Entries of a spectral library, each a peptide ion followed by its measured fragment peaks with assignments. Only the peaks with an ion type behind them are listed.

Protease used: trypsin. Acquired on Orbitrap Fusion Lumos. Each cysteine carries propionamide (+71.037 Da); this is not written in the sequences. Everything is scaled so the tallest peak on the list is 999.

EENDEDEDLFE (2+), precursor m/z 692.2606
120.081 , 999 immonium F;
130.050 , 97 y1-H2O;
148.060 , 380 y1;
227.067 , 30 DE-H2O internal;
230.078 , 29 ND internal;
245.077 , 71 DE internal;
259.093 , 41 b2;
277.119 , 35 y2-H2O;
295.129 , 463 y2;
355.124 , 45 b3-H2O;
356.112 , 36 b3-NH3;
359.120 , 60 END internal;
360.105 , 120 DED internal;
470.153 , 138 b4-H2O;
471.138 , 52 b4-NH3;
474.148 , 54 NDED internal;
488.160 , 33 b4;
489.149 , 32 DEDE internal;
599.196 , 67 b5-H2O;
600.179 , 39 b5-NH3;
617.201 , 40 b5;
714.226 , 58 b6-H2O;
732.234 , 67 b6;
958.285 , 33 b8-H2O;
959.277 , 31 b8-NH3;
976.299 , 207 b8
Probability: 0.99

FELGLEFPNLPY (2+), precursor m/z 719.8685
120.081 , 75 immonium F;
171.113 , 25 LG internal;
182.081 , 22 y1;
212.103 , 183 PN internal;
243.135 , 24 EL internal;
249.124 , 65 a2;
277.119 , 142 b2;
279.135 , 999 y2;
300.156 , 49 ELG internal;
325.188 , 177 PNL internal;
359.173 , 49 FPN internal;
390.204 , 41 b3;
392.220 , 47 y3;
413.242 , 49 ELGL internal;
447.226 , 59 b4;
472.257 , 74 FPNL internal;
532.314 , 28 a5;
560.309 , 39 b5;
603.317 , 36 y5;
661.357 , 21 a6;
689.355 , 49 b6;
750.387 , 24 y6;
836.419 , 39 b7;
1047.511 , 24 b9
Probability: 0.99